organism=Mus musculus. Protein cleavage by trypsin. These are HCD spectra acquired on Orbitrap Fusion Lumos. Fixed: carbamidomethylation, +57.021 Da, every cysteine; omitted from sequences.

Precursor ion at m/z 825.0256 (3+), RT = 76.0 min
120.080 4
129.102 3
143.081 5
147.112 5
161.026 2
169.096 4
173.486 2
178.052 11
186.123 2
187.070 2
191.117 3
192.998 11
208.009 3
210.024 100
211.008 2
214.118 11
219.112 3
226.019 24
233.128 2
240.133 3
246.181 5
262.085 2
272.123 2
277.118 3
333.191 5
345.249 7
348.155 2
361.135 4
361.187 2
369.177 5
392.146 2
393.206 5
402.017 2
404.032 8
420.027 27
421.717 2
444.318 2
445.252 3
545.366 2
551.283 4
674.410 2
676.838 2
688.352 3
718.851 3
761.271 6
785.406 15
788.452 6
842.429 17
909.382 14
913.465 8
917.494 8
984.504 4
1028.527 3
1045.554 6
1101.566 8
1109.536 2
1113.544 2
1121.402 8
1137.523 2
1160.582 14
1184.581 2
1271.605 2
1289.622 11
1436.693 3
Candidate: SSGEPGCSCAQPAAEAAGPGWAQAR
P(correct): 0.90
PTMs: only the fixed ones; Molecular formula: C100H153N33O37S2; Calculated monoisotopic mass: 2472.0547 Da; Precursor error: +0.1 ppm; Bonds covered: 10 of 24; Taxon: Mus musculus
Explained peaks: b4 361.135, y7^2 393.206, y8^2 421.717, y4 445.252, y14^2 676.838, y6 688.352, y7 785.406, y8 842.429, y9 913.465, y10 984.504, y11 1113.544, b11 1121.402, y12 1184.581
Probably co-isolated: AAAFEDQENETVVVK [z=2] - b2 143.081, y1 147.112, b3 214.118, y2 246.181, y3 345.249, b4 361.187, y4 444.318, y5 545.366, y6 674.410, y7 788.452, y8 917.494, y9 1045.554, y10 1160.582, y11 1289.622, y12 1436.693